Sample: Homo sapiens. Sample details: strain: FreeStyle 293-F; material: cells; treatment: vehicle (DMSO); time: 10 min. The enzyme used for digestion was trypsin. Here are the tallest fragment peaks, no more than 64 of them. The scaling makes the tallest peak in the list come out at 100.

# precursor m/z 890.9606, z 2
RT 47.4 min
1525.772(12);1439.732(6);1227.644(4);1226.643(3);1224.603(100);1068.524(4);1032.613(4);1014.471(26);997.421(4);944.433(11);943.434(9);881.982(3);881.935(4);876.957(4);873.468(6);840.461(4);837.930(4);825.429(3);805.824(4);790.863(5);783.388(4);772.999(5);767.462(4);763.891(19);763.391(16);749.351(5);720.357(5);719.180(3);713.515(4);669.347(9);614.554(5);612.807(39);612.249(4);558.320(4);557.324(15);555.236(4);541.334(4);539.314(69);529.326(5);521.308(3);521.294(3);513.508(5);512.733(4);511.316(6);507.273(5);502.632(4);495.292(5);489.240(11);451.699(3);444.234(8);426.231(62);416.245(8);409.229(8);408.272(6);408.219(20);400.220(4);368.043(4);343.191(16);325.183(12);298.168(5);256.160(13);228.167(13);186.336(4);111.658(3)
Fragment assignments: nothing assigned
Sequences that fit: none found
Measured neutral mass: 1779.907 Da